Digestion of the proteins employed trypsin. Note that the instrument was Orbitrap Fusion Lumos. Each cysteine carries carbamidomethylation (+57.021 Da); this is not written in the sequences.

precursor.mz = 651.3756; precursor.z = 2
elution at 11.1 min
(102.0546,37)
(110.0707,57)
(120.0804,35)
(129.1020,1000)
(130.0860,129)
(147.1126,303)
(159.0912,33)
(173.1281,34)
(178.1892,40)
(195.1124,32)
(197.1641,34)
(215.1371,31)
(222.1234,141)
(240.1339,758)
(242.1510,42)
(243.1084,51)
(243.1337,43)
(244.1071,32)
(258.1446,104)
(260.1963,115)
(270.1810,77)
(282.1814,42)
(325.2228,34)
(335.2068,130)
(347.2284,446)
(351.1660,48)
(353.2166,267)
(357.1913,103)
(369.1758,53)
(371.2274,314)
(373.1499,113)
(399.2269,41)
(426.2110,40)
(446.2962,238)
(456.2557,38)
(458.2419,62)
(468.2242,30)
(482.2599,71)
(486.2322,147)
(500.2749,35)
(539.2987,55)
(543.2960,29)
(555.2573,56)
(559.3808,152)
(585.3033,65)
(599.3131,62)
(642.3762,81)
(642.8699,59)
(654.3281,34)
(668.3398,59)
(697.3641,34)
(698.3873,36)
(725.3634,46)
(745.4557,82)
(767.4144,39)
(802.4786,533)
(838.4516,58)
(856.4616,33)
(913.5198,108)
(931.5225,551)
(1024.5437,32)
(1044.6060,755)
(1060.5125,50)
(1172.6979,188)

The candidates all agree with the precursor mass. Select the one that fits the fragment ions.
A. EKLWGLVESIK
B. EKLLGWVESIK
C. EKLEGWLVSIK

EKLEGWLVSIK, candidate C. Number of matched b and y ions: 9 for A, 8 for B and 14 for C.

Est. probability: 0.99
Peak assignments: 147.11 -> y1 | 260.20 -> y2 | 347.23 -> y3 | 446.30 -> y4 | 559.38 -> y5 | 745.46 -> y6 | 802.48 -> y7 | 931.52 -> y8 | 1044.61 -> y9 | 1172.70 -> y10 | 258.14 -> b2 | 371.23 -> b3 | 500.27 -> b4 | 856.46 -> b7 | 129.10 -> y1-H2O | 130.09 -> y1-NH3 | 913.52 -> y8-H2O | 240.13 -> b2-H2O | 353.22 -> b3-H2O | 482.26 -> b4-H2O | 725.36 -> b6-H2O | 838.45 -> b7-H2O | 1024.54 -> b9-H2O | 102.05 -> a1 | 642.38 -> precursor-H2O 2+ | 215.14 -> int LE-CO | 243.13 -> int LE | 244.11 -> int GW | 357.19 -> int GWL | 373.15 -> int EGW | 456.26 -> int GWLV | 486.23 -> int LEGW | 159.09 -> imm. W